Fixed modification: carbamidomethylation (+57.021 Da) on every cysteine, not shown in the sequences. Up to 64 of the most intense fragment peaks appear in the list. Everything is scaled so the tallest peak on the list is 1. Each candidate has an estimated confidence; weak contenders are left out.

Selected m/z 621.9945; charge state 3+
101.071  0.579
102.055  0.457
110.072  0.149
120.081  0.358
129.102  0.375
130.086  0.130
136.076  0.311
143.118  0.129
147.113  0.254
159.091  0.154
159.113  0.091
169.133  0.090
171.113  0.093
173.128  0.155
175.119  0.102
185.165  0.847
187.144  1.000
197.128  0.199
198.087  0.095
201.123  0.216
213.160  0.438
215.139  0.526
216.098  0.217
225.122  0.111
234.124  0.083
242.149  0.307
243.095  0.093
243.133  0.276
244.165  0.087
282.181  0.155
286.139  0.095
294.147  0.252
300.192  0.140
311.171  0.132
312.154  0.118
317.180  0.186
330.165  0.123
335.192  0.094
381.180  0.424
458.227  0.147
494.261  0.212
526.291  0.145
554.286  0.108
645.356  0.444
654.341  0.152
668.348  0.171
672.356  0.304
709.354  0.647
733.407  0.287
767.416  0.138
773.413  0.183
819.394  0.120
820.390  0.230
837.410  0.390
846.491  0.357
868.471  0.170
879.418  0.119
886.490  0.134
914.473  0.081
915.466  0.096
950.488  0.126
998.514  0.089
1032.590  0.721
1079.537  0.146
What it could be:
1) TLQSLEIELQSQLSM(ox)K - 99%
Chemical formula: C79H138N20O29S | Calculated mass: 1862.9659 Da | Precursor mass error: -2.3 ppm | Share of listed intensity explained: 52% | Backbone bonds with an ion: 10 of 15 | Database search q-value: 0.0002 | Precursor neutral mass: 1862.962 Da | Order not fixed by the main ion series: T1-L2, Q3-E6, S11-Q12
Matched peaks: immonium Q = 101.07, immonium E = 102.06, y1-H2O = 129.10, y1-NH3 = 130.09, y1 = 147.11, a2 = 187.14, b2-H2O = 197.13, b2 = 215.14, y2 = 294.15, internal SLE-H2O = 312.15, y3-CH4SO = 317.18, internal SLE = 330.17, y3 = 381.18, y4 = 494.26, b5-NH3 = 526.29, y6-CH4SO = 645.36, b6-H2O = 654.34, b6 = 672.36, y6 = 709.35, y7-CH4SO = 773.41, y7-H2O = 819.39, y7-NH3 = 820.39, y7 = 837.41, a8 = 886.49, b8 = 914.47, y8 = 950.49, y9 = 1079.54

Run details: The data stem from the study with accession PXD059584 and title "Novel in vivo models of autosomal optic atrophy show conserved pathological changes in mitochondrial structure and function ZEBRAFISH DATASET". Sample source (organism): Danio rerio. Sample details: material: larval heads. The enzyme used for digestion was trypsin. The peptides were measured on Q Exactive. Where isotope peaks gave a fragment's charge, it was converted to its singly charged m/z.